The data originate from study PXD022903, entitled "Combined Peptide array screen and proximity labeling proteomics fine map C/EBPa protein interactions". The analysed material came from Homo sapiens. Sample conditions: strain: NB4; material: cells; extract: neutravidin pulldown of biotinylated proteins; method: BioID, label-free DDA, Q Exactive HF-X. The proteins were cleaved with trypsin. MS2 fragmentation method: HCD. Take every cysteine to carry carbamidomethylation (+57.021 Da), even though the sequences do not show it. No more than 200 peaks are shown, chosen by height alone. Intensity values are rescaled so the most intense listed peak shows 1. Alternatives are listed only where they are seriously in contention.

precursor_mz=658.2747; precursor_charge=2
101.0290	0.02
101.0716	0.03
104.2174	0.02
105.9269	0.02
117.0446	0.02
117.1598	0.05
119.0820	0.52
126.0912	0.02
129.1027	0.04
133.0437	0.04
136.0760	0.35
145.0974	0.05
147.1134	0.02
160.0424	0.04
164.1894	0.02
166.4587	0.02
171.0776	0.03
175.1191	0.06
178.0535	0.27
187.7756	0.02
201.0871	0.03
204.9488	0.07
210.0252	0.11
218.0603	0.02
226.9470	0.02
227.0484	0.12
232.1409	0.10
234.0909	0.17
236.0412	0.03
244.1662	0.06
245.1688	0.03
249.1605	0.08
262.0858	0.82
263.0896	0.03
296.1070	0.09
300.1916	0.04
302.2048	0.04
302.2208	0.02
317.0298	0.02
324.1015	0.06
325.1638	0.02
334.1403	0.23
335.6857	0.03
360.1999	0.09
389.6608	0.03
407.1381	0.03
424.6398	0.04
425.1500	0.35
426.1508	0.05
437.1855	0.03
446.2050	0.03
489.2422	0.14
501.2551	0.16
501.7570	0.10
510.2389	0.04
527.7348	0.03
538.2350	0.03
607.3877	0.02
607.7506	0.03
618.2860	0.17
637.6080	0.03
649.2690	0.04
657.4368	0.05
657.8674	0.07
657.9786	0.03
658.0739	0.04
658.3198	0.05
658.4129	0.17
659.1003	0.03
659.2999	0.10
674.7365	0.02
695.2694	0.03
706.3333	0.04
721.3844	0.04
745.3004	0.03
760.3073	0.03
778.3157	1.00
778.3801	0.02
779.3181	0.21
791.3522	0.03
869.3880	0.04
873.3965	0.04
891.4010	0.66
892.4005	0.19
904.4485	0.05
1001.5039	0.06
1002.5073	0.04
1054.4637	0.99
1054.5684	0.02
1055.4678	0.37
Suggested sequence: TCYICEEQGR
P(correct): 99%
Calculated monoisotopic mass: 1314.5333 Da
Cleavages seen: 9 of 9
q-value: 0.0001
Measured neutral mass: 1314.535 Da
Fragment ions: imm. Q 101.0716; imm. C(cam) 133.0437; imm. Y 136.0760; y1 175.1191; y2 232.1409; a2 234.0909; b2 262.0858; b2+i 263.0896; int(CY-CO) 296.1070; int(CY) 324.1015; y3 360.1999; y6^2 389.6608; b3-H2O 407.1381; b3 425.1500; b3+i 426.1508; int(CYI) 437.1855; y7^2 446.2050; y4 489.2422; a4 510.2389; y8^2 527.7348; b4 538.2350; y9^2 607.7506; y5 618.2860; p-H2O^2 649.2690; y6-H2O 760.3073; y6 778.3157; y6+i 779.3181; y7-H2O 873.3965; y7 891.4010; y7+i 892.4005; y8 1054.4637; y8+i 1055.4678